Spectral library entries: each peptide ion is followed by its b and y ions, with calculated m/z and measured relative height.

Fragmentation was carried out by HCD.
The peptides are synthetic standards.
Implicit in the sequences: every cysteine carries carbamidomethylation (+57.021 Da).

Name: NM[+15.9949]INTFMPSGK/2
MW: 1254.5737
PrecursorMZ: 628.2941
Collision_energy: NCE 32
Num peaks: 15
147.1128 3 y1
204.1343 10 y2
262.0856 65 b2
291.1663 8 y3
375.1697 9 b3
388.2191 100 y4
441.2129 1 y8++
489.2126 1 b4
519.2595 19 y5
590.2603 2 b5
666.3279 12 y6
737.3287 1 b6
767.3756 13 y7
881.4186 33 y8
994.5026 27 y9

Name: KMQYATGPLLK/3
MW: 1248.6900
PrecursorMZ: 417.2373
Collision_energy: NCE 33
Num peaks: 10
147.1128 100 y1
235.6705 12 y4++
260.1427 6 b2
260.1969 42 y2
373.2809 20 y3
388.2013 24 b3
470.3337 22 y4
527.3552 30 y5
551.2646 30 b4
628.4028 42 y6

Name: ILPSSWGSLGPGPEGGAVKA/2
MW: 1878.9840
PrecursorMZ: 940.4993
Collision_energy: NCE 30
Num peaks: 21
218.1499 40 y2
227.1754 19 b2
317.2183 7 y3
388.2554 5 y4
502.2984 18 y6
691.8568 4 y15++
728.3937 15 y8
735.3728 5 y16++
785.4152 9 y9
827.4152 98 y18++
828.4250 4 b8
882.4680 63 y10
883.9572 8 y19++
939.4894 100 y11
1052.5735 27 y12
1139.6055 26 y13
1196.6270 64 y14
1382.7063 19 y15
1469.7383 21 y16
1556.7704 12 y17
1653.8231 22 y18

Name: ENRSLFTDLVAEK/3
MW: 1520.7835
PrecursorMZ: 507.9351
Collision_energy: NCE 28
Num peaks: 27
147.1128 17 y1
223.6341 2 y4++
244.1166 1 b4++
276.1554 13 y2
280.1761 2 y5++
300.6586 5 b5++
337.6896 2 y6++
347.1925 48 y3
374.1928 4 b6++
388.2134 13 y7++
400.1939 3 b3
424.7167 4 b7++
446.2609 57 y4
461.7477 7 y8++
482.2302 8 b8++
487.2259 14 b4
559.3450 48 y5
600.3100 74 b5
639.8563 4 y11++
674.3719 73 y6
696.8777 4 y12++
747.3784 39 b6
775.4196 100 y7
848.4261 4 b7
922.4880 24 y8
963.4531 21 b8
1076.5371 5 b9

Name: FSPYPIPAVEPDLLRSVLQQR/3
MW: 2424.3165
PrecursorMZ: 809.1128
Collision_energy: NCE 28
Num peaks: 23
175.1190 1 y1
235.1077 8 b2
272.6637 1 y4++
303.1775 1 y2
332.1605 4 b3
495.2238 11 b4
544.3202 1 y4
556.8486 4 y9++
592.2766 2 b5
662.8884 5 y11++
705.3607 5 b6
727.4097 2 y12++
730.4206 1 y6
776.9439 2 y13++
802.4134 1 b7
812.4625 2 y14++
860.9888 88 y15++
917.5309 5 y16++
966.0573 100 y17++
1047.5890 7 y18++
1096.1154 9 y19++
1112.6898 1 y9
1139.6313 1 y20++

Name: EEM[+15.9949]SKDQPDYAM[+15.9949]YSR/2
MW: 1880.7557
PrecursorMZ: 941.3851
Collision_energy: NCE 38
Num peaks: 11
175.1190 52 y1
259.0925 58 b2
262.1510 44 y2
406.1279 19 b3
425.2143 43 y3
572.2497 17 y4
806.3502 51 y6
921.3771 16 y7
1018.4299 100 y8
1146.4884 42 y9
1261.5154 25 y10

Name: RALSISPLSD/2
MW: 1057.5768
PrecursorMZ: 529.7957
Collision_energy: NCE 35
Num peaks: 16
134.0448 20 y1
221.0768 62 y2
228.1455 1 b2
314.6925 5 b6++
334.1609 2 y3
341.2296 4 b3
363.2189 6 b7++
428.2616 14 b4
431.2137 13 y4
463.2769 1 b9++
518.2457 2 y5
541.3456 21 b5
628.3777 100 b6
725.4304 5 b7
838.5145 39 b8
925.5466 2 b9

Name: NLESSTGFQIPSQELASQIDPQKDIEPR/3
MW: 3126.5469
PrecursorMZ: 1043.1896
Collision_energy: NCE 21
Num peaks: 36
175.1190 1 y1
228.1343 45 b2
272.1717 11 y2
357.1768 27 b3
401.2143 2 y3
444.2089 15 b4
491.7694 6 y8++
514.2984 3 y4
531.2409 4 b5
549.2829 1 y9++
605.8250 1 y10++
629.3253 1 y5
632.2886 6 b6
669.8542 1 y11++
689.3101 6 b7
713.3702 3 y12++
748.8888 2 y13++
805.4308 1 y14++
836.3785 10 b8
869.9521 1 y15++
964.4371 12 b9
977.4974 2 y17++
982.5316 8 y8
1026.0238 100 y18++
1077.5211 25 b10
1082.5659 30 y19++
1097.5586 2 y9
1146.5951 27 y20++
1210.6426 1 y10
1220.1294 13 y21++
1248.6401 26 y22++
1299.1639 13 y23++
1342.6799 8 y24++
1386.1959 13 y25++
1428.6985 1 b26++
1450.7173 5 y26++

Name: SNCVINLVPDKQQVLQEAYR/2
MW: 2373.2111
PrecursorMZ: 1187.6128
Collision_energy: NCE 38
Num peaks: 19
175.1190 10 y1
202.0822 21 b2
338.1823 4 y2
362.1129 85 b3
409.2194 18 y3
461.1813 29 b4
538.2620 10 y4
574.2654 5 b5
666.3206 14 y5
688.3083 6 b6
737.8860 6 y12++
779.4046 17 y6
801.3923 21 b7
878.4730 10 y7
1006.5316 14 y8
1134.5902 12 y9
1262.6852 52 y10
1474.7649 100 y12
1573.8333 11 y13

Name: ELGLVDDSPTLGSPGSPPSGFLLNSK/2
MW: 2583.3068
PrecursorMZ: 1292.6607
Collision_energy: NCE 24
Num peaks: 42
147.1128 1 y1
234.1448 6 y2
300.1554 3 b3
348.1878 14 y3
413.2395 8 b4
461.2718 10 y4
512.3079 8 b5
574.3559 9 y5
627.3348 5 b6
721.4243 3 y6
742.3618 7 b7
778.4457 6 y7
829.3938 14 b8
865.4778 2 y8
878.4674 8 y18++
921.9835 3 y19++
926.4465 1 b9
962.5306 7 y9
979.4969 1 y20++
1027.4943 5 b10
1037.0104 2 y21++
1059.5834 100 y10
1086.5446 6 y22++
1140.5782 18 b11
1143.0867 1 y23++
1146.6154 8 y11
1171.5974 7 y24++
1197.5997 7 b12
1203.6368 4 y12
1284.6318 28 b13
1300.6896 75 y13
1381.6846 1 b14
1387.7216 16 y14
1438.7061 3 b15
1444.7430 43 y15
1525.7380 18 b16
1557.8271 7 y16
1658.8748 2 y17
1755.9276 21 y18
1806.8756 1 b19
1842.9596 6 y19
1957.9866 3 y20

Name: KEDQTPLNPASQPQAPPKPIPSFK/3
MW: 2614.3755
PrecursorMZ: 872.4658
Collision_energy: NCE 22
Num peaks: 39
147.1128 8 y1
258.1448 4 b2
294.1812 5 y2
373.1718 19 b3
463.7325 4 b8++
478.2660 39 y4
501.2303 7 b4
505.8053 49 y9++
512.2589 10 b9++
541.3239 5 y10++
547.7775 15 b10++
591.2935 7 b11++
602.2780 43 b5
653.8795 100 y12++
655.3228 13 b12++
688.4028 12 y6
717.9088 6 y13++
761.4248 11 y14++
767.8784 8 b14++
803.3970 30 b15++
812.4149 11 b7
845.4698 48 y16++
902.4912 12 y17++
913.5505 9 y8
926.4578 38 b8
1007.5596 51 y19++
1010.6033 58 y9
1058.0835 9 y20++
1069.5657 25 b20++
1081.6405 10 y10
1094.5476 10 b10
1122.1128 10 y21++
1179.6262 8 y22++
1181.5797 7 b11
1235.1422 6 b23++
1244.1476 6 y23++
1306.7518 37 y12
1309.6383 34 b12
1605.7867 10 b15

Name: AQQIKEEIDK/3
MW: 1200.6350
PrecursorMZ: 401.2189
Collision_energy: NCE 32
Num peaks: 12
147.1128 100 y1
200.1030 41 b2
262.1397 92 y2
328.1616 12 b3
375.2238 35 y3
381.2056 29 y6++
437.7477 11 y7++
501.7769 4 y8++
504.2664 29 y4
633.3090 60 y5
761.4039 53 y6
874.4880 12 y7

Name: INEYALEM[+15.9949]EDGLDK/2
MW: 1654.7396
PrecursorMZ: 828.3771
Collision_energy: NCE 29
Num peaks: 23
147.1128 18 y1
228.1343 100 b2
262.1397 25 y2
357.1768 100 b3
375.2238 6 y3
432.2453 49 y4
520.2402 8 b4
533.2421 4 y9++
547.2722 26 y5
568.7606 3 y10++
591.2773 20 b5
650.2923 3 y11++
676.3148 20 y6
704.3614 3 b6
771.8351 3 y13++
823.3502 40 y7
833.4039 3 b7
952.3928 67 y8
1065.4769 74 y9
1136.5140 85 y10
1299.5773 41 y11
1428.6199 20 y12
1542.6628 6 y13

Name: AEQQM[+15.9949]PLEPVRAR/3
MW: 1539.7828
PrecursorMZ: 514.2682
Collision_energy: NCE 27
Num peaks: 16
175.1190 2 y1
201.0870 29 b2
246.1561 1 y2
299.6928 12 y5++
329.1456 8 b3
364.2141 7 y6++
420.7561 3 y7++
457.2041 4 b4
469.2825 100 y8++
542.8002 46 y9++
604.2396 5 b5
606.8295 55 y10++
670.8588 83 y11++
683.8428 1 b12++
735.3801 5 y12++
937.5578 1 y8